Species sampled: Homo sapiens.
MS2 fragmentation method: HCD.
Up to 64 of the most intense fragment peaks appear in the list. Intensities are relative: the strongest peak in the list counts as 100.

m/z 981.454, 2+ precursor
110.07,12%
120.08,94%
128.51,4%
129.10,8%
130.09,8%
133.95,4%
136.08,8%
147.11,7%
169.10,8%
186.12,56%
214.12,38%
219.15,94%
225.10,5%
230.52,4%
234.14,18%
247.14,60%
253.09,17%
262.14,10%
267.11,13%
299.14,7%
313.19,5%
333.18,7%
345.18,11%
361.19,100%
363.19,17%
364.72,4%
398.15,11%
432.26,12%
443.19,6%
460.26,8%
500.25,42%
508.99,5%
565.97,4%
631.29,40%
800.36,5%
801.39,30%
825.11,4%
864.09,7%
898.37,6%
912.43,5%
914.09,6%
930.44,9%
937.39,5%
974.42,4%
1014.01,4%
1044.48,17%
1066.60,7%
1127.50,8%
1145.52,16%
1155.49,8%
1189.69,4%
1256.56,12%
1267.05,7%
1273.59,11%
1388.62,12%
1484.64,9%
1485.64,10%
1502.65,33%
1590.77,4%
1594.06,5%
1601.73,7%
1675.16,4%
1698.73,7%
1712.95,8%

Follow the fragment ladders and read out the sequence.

The 2+ precursor at m/z 981.454 corresponds to a neutral mass of 1960.893 Da.

With water plus a proton (19.018) as the starting point, the y ladder from the C-terminus reads:
y1 147.11: +128.09 = K
y2 234.14: +87.03 = S
y3 363.19: +129.05 = E
y4 500.25: +137.06 = H
y5 631.29: +131.04 = M
y7 801.39: +170.10 = a gap, perhaps A + V, or G + L/I
y8 930.44: +129.05 = E
y9 1044.48: +114.04 = N
y10 1145.52: +101.04 = T
y11 1273.59: +128.07 = Q
y12 1388.62: +115.03 = D
y13 1502.65: +114.03 = N
y14 1601.73: +99.08 = V
MH+ - last y ion: 360.17 = unidentified residues

Beginning at a proton (1.007), read the b ions from the N-terminus:
b2 247.14: +246.13 = a gap, perhaps F + V
b3 361.19: +114.05 = N
b4 460.26: +99.07 = V

Together the steps give {246.13}NVNDQTNE{170.10}MHESK, with each open stretch written as its mass.

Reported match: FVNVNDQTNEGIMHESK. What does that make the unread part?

246.13: FV, 246.137 by calculation
170.10: GI, 170.106 by calculation
Peptide mass: 1960.895 Da (calculated).

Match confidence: secure
Annotated peaks: b3 361.19, a2 219.15, imm(F) 120.08, b2 247.14, int(VN-CO) 186.12, y4 500.25, y5 631.29, int(VN) 214.12, y13 1502.65, y7 801.39, y2 234.14, y9 1044.48, y3 363.19, y10 1145.52, int(HE) 267.11, y12 1388.62, imm(H) 110.07, a4 432.26, y11-NH3 1256.56, y3-H2O 345.18, y11 1273.59, int(MHE) 398.15, y13-NH3 1485.64, y8 930.44, y13-H2O 1484.64, y1-H2O 129.10, y1-NH3 130.09, b4 460.26, y14 1601.73, y15-NH3 1698.73, y1 147.11, int(NVND) 443.19, y8-H2O 912.43, int(VNV) 313.19